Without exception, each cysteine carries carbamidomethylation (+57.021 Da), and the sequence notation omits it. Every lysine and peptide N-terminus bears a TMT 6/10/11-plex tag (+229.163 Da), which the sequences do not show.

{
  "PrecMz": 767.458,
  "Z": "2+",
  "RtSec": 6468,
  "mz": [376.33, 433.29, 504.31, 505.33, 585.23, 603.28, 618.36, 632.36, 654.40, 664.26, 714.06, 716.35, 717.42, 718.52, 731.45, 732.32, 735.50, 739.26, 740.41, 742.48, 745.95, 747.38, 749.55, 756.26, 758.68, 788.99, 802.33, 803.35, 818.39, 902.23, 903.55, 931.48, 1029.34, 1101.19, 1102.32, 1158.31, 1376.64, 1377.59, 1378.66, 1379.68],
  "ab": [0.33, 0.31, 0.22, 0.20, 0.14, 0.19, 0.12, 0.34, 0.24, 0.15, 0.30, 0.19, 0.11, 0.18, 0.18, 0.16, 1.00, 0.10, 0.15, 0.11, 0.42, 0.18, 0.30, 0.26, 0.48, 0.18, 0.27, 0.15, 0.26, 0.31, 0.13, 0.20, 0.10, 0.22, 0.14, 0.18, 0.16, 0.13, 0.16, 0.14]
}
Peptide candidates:
  MNQLSLLEK	99%
Mods: only the fixed ones; Formula: C62[13C]8H122N14[15N]2O19S; Theoretical neutral mass: 1532.9002 Da; Intensity explained: 25%; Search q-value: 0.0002; From protein: EH domain-binding protein 1 (EHBP1, Q8NDI1); Protein positions: 1133-1141; Stretches of unproven order: M1-Q3
Identified fragments:
m/z 376.33: y1
m/z 618.36: y3
m/z 731.45: y4
m/z 818.39: y5
m/z 931.48: y6
m/z 603.28: b3
m/z 716.35: b4
m/z 1029.34: b7
m/z 585.23: b3-H2O
m/z 758.68: precursor-H2O²⁺
m/z 717.42: b4 M+1

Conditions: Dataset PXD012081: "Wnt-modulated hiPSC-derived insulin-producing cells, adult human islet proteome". The sample is from Homo sapiens. The study tests whether modulating Wnt signalling (WNT3A, WNT4, WNT5A, WNT5B, WNT5A plus WNT5B, or the tankyrase inhibitor G007-LK) helps hiPSC-derived stage 7 insulin-producing cells mature toward adult human islets. Cells from three hiPSC lines at stages S6, S7 day 7, S7 day 14 and Wnt-modulated S7 cells, together with pooled adult human islets, were compared by TMT 11-plex global proteomics. Each LC-MS run is one basic-pH fraction of a multiplexed pool, so each run holds all conditions. Cells and islets lysed, FASP digestion, TMT 11-plex labelling, offline basic pH reversed-phase fractionation into 12 fractions; nanoLC (Accucore C18, 2.5 h gradient) on Orbitrap Fusion with multi-notch SPS-MS3 quantification. Sample conditions: run type: fraction series; material: hiPSC-derived pancreatic endocrine cells and adult pancreatic islets (mixed in TMT pool); extract: basic pH reversed-phase peptide fraction. The protease here was trypsin. Acquisition details: instrument Orbitrap Fusion, fragmentation CID. Fragments were measured at unit resolution, so match them within 0.5 m/z.